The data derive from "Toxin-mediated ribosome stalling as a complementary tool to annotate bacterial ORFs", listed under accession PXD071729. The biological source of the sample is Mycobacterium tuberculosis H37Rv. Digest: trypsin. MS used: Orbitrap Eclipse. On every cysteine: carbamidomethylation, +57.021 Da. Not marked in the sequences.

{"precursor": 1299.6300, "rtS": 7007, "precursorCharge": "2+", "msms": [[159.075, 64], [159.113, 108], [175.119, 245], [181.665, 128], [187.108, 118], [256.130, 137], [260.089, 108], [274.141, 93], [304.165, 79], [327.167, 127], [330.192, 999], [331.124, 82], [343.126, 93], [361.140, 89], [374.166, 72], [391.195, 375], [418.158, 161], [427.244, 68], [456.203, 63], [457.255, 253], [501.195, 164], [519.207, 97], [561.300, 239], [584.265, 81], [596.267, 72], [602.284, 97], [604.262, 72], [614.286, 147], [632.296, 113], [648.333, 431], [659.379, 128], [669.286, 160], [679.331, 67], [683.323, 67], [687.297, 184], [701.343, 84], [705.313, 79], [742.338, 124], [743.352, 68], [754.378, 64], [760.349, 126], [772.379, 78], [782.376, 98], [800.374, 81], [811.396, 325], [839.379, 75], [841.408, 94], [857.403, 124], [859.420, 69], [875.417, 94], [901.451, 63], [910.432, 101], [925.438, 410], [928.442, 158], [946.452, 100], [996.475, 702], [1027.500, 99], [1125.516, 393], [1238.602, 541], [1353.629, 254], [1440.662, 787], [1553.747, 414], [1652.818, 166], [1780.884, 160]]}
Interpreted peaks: y1 +R = 175.119, y2 +E = 304.165, y3 +S = 391.195, y5 +GI = 561.300, y6 +S = 648.333, y7 +Y = 811.396, y8 +N = 925.438, y9 +A = 996.475, y10 +E = 1125.516, y11 +L = 1238.602, y12 +D = 1353.629, y13 +S = 1440.662, y14 +I = 1553.747, y15 +V = 1652.818, y17 +GA = 1780.884, b2 +SV = 187.108, b3 +S = 274.141, b7 = 604.262, b8 +T = 705.313, b10 +LG = 875.417, b11 +A = 946.452, y3-17 = 374.166, b3-18 = 256.130, b4-18 = 327.167, b8-18 = 687.297, b9-18 = 800.374, b10-18 = 857.403, b11-18 = 928.442, b12-18 = 1027.500, a2 = 159.113, internal SA = 159.075, internal SGD = 260.089, internal ASGD = 331.124
Proposed sequence: SVSASGDTLGAVISDLEANYSGISER, probability 99%
Theoretical neutral mass: 2597.2457 Da | Precursor mass error: -0.1 ppm | Matched intensity: 64% | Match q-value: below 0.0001 | Protein's organism: Mycobacterium tuberculosis | Order not shown by the fragments: S1-V2, A4-D7, G22-I23